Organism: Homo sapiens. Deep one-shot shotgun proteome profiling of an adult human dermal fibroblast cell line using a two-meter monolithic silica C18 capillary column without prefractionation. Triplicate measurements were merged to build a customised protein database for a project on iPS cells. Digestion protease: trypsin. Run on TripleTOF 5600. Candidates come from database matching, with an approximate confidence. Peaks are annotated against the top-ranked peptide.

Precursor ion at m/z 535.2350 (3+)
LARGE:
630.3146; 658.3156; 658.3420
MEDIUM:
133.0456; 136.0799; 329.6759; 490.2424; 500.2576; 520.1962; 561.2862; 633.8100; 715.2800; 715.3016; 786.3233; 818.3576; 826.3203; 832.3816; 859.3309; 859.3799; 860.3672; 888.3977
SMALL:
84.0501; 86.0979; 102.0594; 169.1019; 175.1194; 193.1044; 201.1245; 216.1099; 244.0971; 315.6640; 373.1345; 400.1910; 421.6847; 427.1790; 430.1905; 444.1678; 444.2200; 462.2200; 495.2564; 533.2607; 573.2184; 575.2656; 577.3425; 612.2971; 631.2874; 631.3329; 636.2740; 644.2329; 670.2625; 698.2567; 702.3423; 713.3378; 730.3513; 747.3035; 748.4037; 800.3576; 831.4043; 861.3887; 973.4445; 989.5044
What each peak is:
  175.12 y1
  373.13 internal ENE
  444.17 b4
  490.24 y3
  561.29 y4
  573.22 b5
  636.27 y11-H2O++
  658.34 y5
  698.26 b7-NH3
  715.28 b7
  786.32 b8
  800.36 y6-H2O
  818.36 y6
Candidate sequences:
#1 AENEEAAAC[+57.0215]PAWER (prob. 99%)
Modifications: carbamidomethylation on C9
Calculated mass: 1602.6733 Da
Error: +6.2 ppm
Intensity explained: 27%
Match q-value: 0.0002
Protein: Microtubule-associated protein 1A (MAP1A, P78559)
Taxon: Homo sapiens
Residues whose order the peaks leave open: A1-E4, W12-E13